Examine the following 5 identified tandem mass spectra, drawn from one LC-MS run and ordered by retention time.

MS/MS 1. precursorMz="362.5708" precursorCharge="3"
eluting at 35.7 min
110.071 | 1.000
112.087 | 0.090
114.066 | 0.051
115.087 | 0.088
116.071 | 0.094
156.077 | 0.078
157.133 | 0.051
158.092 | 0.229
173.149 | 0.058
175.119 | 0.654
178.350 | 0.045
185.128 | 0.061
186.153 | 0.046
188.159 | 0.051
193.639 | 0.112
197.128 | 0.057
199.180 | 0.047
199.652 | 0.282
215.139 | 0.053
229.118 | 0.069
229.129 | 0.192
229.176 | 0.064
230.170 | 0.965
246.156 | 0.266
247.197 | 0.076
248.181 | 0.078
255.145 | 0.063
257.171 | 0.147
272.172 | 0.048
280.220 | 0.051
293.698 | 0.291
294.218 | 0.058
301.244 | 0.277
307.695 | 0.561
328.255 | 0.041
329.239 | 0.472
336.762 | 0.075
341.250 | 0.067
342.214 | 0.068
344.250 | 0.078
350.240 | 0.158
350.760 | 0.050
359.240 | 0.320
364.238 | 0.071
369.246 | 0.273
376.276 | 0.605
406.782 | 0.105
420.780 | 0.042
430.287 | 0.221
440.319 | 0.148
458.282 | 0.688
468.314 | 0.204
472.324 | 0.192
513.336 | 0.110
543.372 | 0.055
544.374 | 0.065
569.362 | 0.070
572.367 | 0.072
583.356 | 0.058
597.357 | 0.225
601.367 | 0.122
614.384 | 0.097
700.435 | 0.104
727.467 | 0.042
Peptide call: [TMT6plex]-RVEILAR
Probability: 99%
Runners-up: none close
Ions assigned:
110.071 | 1.000 unassigned
112.087 | 0.090 imm R-NH3
114.066 | 0.051 unassigned
115.087 | 0.088 unassigned
116.071 | 0.094 unassigned
156.077 | 0.078 unassigned
157.133 | 0.051 unassigned
158.092 | 0.229 y_1-NH3
173.149 | 0.058 unassigned
175.119 | 0.654 y_1
178.350 | 0.045 unassigned
185.128 | 0.061 unassigned
186.153 | 0.046 unassigned
188.159 | 0.051 unassigned
193.639 | 0.112 b_1^2
197.128 | 0.057 unassigned
199.180 | 0.047 unassigned
199.652 | 0.282 unassigned
215.139 | 0.053 unassigned
229.118 | 0.069 unassigned
229.129 | 0.192 y_2-NH3
229.176 | 0.064 unassigned
230.170 | 0.965 intact tag
246.156 | 0.266 y_2
247.197 | 0.076 unassigned
248.181 | 0.078 unassigned
255.145 | 0.063 unassigned
257.171 | 0.147 unassigned
272.172 | 0.048 unassigned
280.220 | 0.051 unassigned
293.698 | 0.291 unassigned
294.218 | 0.058 unassigned
301.244 | 0.277 unassigned
307.695 | 0.561 b_3^2
328.255 | 0.041 unassigned
329.239 | 0.472 unassigned
336.762 | 0.075 unassigned
341.250 | 0.067 unassigned
342.214 | 0.068 y_3-NH3
344.250 | 0.078 unassigned
350.240 | 0.158 unassigned
350.760 | 0.050 unassigned
359.240 | 0.320 y_3
364.238 | 0.071 b_4^2
369.246 | 0.273 unassigned
376.276 | 0.605 unassigned
406.782 | 0.105 unassigned
420.780 | 0.042 b_5^2
430.287 | 0.221 unassigned
440.319 | 0.148 unassigned
458.282 | 0.688 unassigned
468.314 | 0.204 b_2-NH3
472.324 | 0.192 y_4
513.336 | 0.110 unassigned
543.372 | 0.055 unassigned
544.374 | 0.065 unassigned
569.362 | 0.070 unassigned
572.367 | 0.072 unassigned
583.356 | 0.058 y_5-H2O
597.357 | 0.225 b_3-NH3
601.367 | 0.122 y_5
614.384 | 0.097 b_3
700.435 | 0.104 y_6
727.467 | 0.042 b_4

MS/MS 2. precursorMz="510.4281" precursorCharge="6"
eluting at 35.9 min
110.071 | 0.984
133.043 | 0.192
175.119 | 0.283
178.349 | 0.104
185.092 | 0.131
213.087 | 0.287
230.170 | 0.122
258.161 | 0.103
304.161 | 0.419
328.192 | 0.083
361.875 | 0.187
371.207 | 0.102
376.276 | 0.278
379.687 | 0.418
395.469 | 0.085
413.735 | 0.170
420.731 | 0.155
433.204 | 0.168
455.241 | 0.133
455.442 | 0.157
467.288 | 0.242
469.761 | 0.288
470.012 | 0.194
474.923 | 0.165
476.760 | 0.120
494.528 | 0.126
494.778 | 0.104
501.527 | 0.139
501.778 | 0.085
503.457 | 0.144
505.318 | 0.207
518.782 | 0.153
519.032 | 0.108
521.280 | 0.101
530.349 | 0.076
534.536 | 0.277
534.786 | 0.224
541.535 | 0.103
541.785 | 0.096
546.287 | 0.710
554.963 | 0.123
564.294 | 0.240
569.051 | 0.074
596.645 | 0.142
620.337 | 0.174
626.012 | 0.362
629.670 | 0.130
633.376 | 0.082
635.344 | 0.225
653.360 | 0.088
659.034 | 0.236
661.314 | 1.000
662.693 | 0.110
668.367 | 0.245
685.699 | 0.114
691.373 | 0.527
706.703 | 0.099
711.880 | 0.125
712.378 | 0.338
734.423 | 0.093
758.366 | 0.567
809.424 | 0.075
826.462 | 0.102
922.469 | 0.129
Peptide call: [TMT6plex]-ERPVDREPVDREPVVC[Carbamidomethyl]HPDLEER
Probability: 99%
Runners-up: none close
Ions assigned:
110.071 | 0.984 imm H
133.043 | 0.192 imm C(cam)
175.119 | 0.283 y_1
178.349 | 0.104 unassigned
185.092 | 0.131 int(PD-CO)
213.087 | 0.287 int(PD)
230.170 | 0.122 intact tag
258.161 | 0.103 b_2^2
304.161 | 0.419 y_2
328.192 | 0.083 b_6^3
361.875 | 0.187 unassigned
371.207 | 0.102 b_7^3
376.276 | 0.278 unassigned
379.687 | 0.418 y_6^2
395.469 | 0.085 unassigned
413.735 | 0.170 b_5^2
420.731 | 0.155 unassigned
433.204 | 0.168 y_3
455.241 | 0.133 unassigned
455.442 | 0.157 unassigned
467.288 | 0.242 unassigned
469.761 | 0.288 unassigned
470.012 | 0.194 unassigned
474.923 | 0.165 b_10^3
476.760 | 0.120 unassigned
494.528 | 0.126 unassigned
494.778 | 0.104 unassigned
501.527 | 0.139 unassigned
501.778 | 0.085 unassigned
503.457 | 0.144 unassigned
505.318 | 0.207 unassigned
518.782 | 0.153 unassigned
519.032 | 0.108 unassigned
521.280 | 0.101 unassigned
530.349 | 0.076 unassigned
534.536 | 0.277 unassigned
534.786 | 0.224 unassigned
541.535 | 0.103 unassigned
541.785 | 0.096 unassigned
546.287 | 0.710 y_4
554.963 | 0.123 unassigned
564.294 | 0.240 unassigned
569.051 | 0.074 unassigned
596.645 | 0.142 unassigned
620.337 | 0.174 unassigned
626.012 | 0.362 unassigned
629.670 | 0.130 unassigned
633.376 | 0.082 unassigned
635.344 | 0.225 b_14^3
653.360 | 0.088 unassigned
659.034 | 0.236 unassigned
661.314 | 1.000 y_5
662.693 | 0.110 unassigned
668.367 | 0.245 b_15^3
685.699 | 0.114 unassigned
691.373 | 0.527 unassigned
706.703 | 0.099 unassigned
711.880 | 0.125 b_10^2
712.378 | 0.338 unassigned
734.423 | 0.093 unassigned
758.366 | 0.567 y_6
809.424 | 0.075 unassigned
826.462 | 0.102 b_5
922.469 | 0.129 unassigned

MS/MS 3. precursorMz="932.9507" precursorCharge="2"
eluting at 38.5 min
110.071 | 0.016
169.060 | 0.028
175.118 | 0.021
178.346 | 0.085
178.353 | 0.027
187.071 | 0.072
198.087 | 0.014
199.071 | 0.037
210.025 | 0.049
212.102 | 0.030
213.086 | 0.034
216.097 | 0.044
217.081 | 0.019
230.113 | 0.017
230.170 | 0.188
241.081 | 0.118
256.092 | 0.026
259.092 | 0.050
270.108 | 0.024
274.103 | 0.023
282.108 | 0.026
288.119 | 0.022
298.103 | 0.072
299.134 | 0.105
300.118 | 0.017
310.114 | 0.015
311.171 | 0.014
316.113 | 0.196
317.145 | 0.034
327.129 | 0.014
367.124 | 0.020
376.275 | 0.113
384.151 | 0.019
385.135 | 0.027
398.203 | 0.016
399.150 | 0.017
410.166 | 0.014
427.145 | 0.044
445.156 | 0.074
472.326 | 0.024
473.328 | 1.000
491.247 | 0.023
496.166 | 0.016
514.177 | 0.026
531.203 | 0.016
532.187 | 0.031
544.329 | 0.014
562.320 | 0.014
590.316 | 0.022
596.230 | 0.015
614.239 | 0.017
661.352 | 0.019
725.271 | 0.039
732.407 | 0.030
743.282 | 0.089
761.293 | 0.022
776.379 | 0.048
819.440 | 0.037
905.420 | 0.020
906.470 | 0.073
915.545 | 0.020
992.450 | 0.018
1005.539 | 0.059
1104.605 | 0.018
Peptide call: [Acetyl]-SEGESQTVVSSGSDPK[TMT6plex]
Probability: 99%
Runners-up: none close
Ions assigned:
110.071 | 0.016 unassigned
169.060 | 0.028 int(EG-H2O)
175.118 | 0.021 unassigned
178.346 | 0.085 unassigned
178.353 | 0.027 unassigned
187.071 | 0.072 int(EG)
198.087 | 0.014 int(SQ-H2O)
199.071 | 0.037 int(ES-H2O)
210.025 | 0.049 unassigned
212.102 | 0.030 int(QT-H2O)
213.086 | 0.034 int(DP)
216.097 | 0.044 int(SQ)
217.081 | 0.019 int(ES)
230.113 | 0.017 int(QT)
230.170 | 0.188 intact tag
241.081 | 0.118 b_2-H2O
256.092 | 0.026 int(GES-H2O)
259.092 | 0.050 b_2
270.108 | 0.024 unassigned
274.103 | 0.023 int(GES)
282.108 | 0.026 int(SDP-H2O)
288.119 | 0.022 a_3
298.103 | 0.072 b_3-H2O
299.134 | 0.105 int(SQT-H2O)
300.118 | 0.017 int(SDP)
310.114 | 0.015 unassigned
311.171 | 0.014 unassigned
316.113 | 0.196 b_3
317.145 | 0.034 int(SQT)
327.129 | 0.014 unassigned
367.124 | 0.020 unassigned
376.275 | 0.113 y_1
384.151 | 0.019 unassigned
385.135 | 0.027 unassigned
398.203 | 0.016 unassigned
399.150 | 0.017 unassigned
410.166 | 0.014 unassigned
427.145 | 0.044 b_4-H2O
445.156 | 0.074 b_4
472.326 | 0.024 unassigned
473.328 | 1.000 y_2
491.247 | 0.023 unassigned
496.166 | 0.016 unassigned
514.177 | 0.026 b_5-H2O
531.203 | 0.016 unassigned
532.187 | 0.031 b_5
544.329 | 0.014 unassigned
562.320 | 0.014 unassigned
590.316 | 0.022 unassigned
596.230 | 0.015 unassigned
614.239 | 0.017 unassigned
661.352 | 0.019 unassigned
725.271 | 0.039 unassigned
732.407 | 0.030 y_5
743.282 | 0.089 b_7-H2O
761.293 | 0.022 b_7
776.379 | 0.048 unassigned
819.440 | 0.037 y_6
905.420 | 0.020 unassigned
906.470 | 0.073 y_7
915.545 | 0.020 unassigned
992.450 | 0.018 unassigned
1005.539 | 0.059 y_8
1104.605 | 0.018 y_9

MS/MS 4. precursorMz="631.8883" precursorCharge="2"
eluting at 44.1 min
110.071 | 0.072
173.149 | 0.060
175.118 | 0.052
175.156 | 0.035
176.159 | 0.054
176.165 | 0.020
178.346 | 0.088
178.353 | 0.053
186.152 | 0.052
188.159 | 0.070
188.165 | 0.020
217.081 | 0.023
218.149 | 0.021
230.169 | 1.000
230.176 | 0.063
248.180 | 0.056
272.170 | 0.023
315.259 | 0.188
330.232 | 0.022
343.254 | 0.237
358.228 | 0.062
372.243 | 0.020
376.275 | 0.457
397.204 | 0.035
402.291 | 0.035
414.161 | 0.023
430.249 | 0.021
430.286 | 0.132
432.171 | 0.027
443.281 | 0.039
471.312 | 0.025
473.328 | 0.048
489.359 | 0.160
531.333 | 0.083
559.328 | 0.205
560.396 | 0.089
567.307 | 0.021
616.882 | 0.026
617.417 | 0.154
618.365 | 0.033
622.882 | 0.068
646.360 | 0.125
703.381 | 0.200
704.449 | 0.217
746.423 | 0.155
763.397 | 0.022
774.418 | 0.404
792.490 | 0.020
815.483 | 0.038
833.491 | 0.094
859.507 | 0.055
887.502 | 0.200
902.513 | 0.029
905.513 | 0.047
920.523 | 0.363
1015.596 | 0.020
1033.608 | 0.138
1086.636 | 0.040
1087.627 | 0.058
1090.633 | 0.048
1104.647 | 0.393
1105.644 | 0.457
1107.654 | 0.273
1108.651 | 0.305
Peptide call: [TMT6plex]-LSESGAIK[TMT6plex]
Probability: 99%
Runners-up: none close
Ions assigned:
110.071 | 0.072 unassigned
173.149 | 0.060 unassigned
175.118 | 0.052 unassigned
175.156 | 0.035 unassigned
176.159 | 0.054 unassigned
176.165 | 0.020 unassigned
178.346 | 0.088 unassigned
178.353 | 0.053 unassigned
186.152 | 0.052 unassigned
188.159 | 0.070 unassigned
188.165 | 0.020 unassigned
217.081 | 0.023 int(SE)
218.149 | 0.021 unassigned
230.169 | 1.000 intact tag
230.176 | 0.063 unassigned
248.180 | 0.056 unassigned
272.170 | 0.023 unassigned
315.259 | 0.188 a_1
330.232 | 0.022 unassigned
343.254 | 0.237 b_1
358.228 | 0.062 unassigned
372.243 | 0.020 unassigned
376.275 | 0.457 y_1
397.204 | 0.035 unassigned
402.291 | 0.035 a_2
414.161 | 0.023 unassigned
430.249 | 0.021 unassigned
430.286 | 0.132 b_2
432.171 | 0.027 unassigned
443.281 | 0.039 unassigned
471.312 | 0.025 unassigned
473.328 | 0.048 unassigned
489.359 | 0.160 y_2
531.333 | 0.083 a_3
559.328 | 0.205 b_3
560.396 | 0.089 y_3
567.307 | 0.021 unassigned
616.882 | 0.026 unassigned
617.417 | 0.154 y_4
618.365 | 0.033 a_4
622.882 | 0.068 prec-H2O^2
646.360 | 0.125 b_4
703.381 | 0.200 b_5
704.449 | 0.217 y_5
746.423 | 0.155 a_6
763.397 | 0.022 unassigned
774.418 | 0.404 b_6
792.490 | 0.020 unassigned
815.483 | 0.038 y_6-H2O
833.491 | 0.094 y_6
859.507 | 0.055 a_7
887.502 | 0.200 b_7
902.513 | 0.029 y_7-H2O
905.513 | 0.047 unassigned
920.523 | 0.363 y_7
1015.596 | 0.020 unassigned
1033.608 | 0.138 unassigned
1086.636 | 0.040 unassigned
1087.627 | 0.058 unassigned
1090.633 | 0.048 unassigned
1104.647 | 0.393 unassigned
1105.644 | 0.457 unassigned
1107.654 | 0.273 unassigned
1108.651 | 0.305 unassigned

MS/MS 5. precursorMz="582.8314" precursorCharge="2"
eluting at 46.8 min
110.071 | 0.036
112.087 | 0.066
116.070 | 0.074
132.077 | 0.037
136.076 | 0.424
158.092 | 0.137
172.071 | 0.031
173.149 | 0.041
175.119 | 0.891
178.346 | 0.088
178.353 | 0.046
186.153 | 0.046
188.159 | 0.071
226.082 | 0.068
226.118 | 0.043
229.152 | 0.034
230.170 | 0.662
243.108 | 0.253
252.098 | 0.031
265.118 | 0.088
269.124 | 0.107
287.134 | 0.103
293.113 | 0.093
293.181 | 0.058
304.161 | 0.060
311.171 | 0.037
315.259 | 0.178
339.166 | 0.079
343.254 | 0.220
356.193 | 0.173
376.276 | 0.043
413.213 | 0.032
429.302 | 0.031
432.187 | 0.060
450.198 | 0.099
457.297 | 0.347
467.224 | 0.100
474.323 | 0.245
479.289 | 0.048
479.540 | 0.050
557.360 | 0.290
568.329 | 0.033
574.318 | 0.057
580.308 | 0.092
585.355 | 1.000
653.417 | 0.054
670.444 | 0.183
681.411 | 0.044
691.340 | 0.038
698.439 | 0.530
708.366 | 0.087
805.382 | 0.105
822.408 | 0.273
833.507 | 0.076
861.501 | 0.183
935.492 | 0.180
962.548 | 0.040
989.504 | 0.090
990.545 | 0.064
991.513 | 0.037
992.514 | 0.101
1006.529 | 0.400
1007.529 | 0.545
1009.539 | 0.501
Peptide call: [TMT6plex]-LNQLYER
Probability: 99%
Runners-up: none close
Ions assigned:
110.071 | 0.036 unassigned
112.087 | 0.066 imm R-NH3
116.070 | 0.074 unassigned
132.077 | 0.037 unassigned
136.076 | 0.424 imm Y
158.092 | 0.137 y_1-NH3
172.071 | 0.031 unassigned
173.149 | 0.041 unassigned
175.119 | 0.891 y_1
178.346 | 0.088 unassigned
178.353 | 0.046 unassigned
186.153 | 0.046 unassigned
188.159 | 0.071 unassigned
226.082 | 0.068 unassigned
226.118 | 0.043 unassigned
229.152 | 0.034 unassigned
230.170 | 0.662 intact tag
243.108 | 0.253 int(NQ)
252.098 | 0.031 unassigned
265.118 | 0.088 int(YE-CO)
269.124 | 0.107 unassigned
287.134 | 0.103 y_2-NH3
293.113 | 0.093 int(YE)
293.181 | 0.058 unassigned
304.161 | 0.060 y_2
311.171 | 0.037 unassigned
315.259 | 0.178 a_1
339.166 | 0.079 unassigned
343.254 | 0.220 b_1
356.193 | 0.173 int(NQL)
376.276 | 0.043 unassigned
413.213 | 0.032 unassigned
429.302 | 0.031 a_2
432.187 | 0.060 unassigned
450.198 | 0.099 y_3-NH3
457.297 | 0.347 b_2
467.224 | 0.100 y_3
474.323 | 0.245 unassigned
479.289 | 0.048 unassigned
479.540 | 0.050 unassigned
557.360 | 0.290 a_3
568.329 | 0.033 b_3-NH3
574.318 | 0.057 prec-NH3^2
580.308 | 0.092 y_4
585.355 | 1.000 b_3
653.417 | 0.054 unassigned
670.444 | 0.183 a_4
681.411 | 0.044 b_4-NH3
691.340 | 0.038 y_5-NH3
698.439 | 0.530 b_4
708.366 | 0.087 y_5
805.382 | 0.105 y_6-NH3
822.408 | 0.273 y_6
833.507 | 0.076 a_5
861.501 | 0.183 b_5
935.492 | 0.180 unassigned
962.548 | 0.040 a_6
989.504 | 0.090 unassigned
990.545 | 0.064 b_6
991.513 | 0.037 unassigned
992.514 | 0.101 unassigned
1006.529 | 0.400 unassigned
1007.529 | 0.545 unassigned
1009.539 | 0.501 unassigned

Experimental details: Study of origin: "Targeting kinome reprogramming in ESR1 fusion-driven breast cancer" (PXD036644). The study covers Homo sapiens and Mus musculus. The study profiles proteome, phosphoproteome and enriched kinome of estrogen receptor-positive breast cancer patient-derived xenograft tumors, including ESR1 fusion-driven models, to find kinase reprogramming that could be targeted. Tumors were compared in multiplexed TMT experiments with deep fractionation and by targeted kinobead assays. Cryo-pulverized tumors lysed in 8M urea, LysC/trypsin digested, TMT11 labelled, high-pH RP fractionated (96 to 25 fractions); Fe-NTA phosphopeptide enrichment; Easy-nLC 1200 with Orbitrap Fusion Lumos, HCD. Recorded for this sample: material: patient-derived xenograft tumor; clinical group: ER-positive breast cancer; fraction: 04. Digestion protease: trypsin. The data were collected using HCD fragmentation.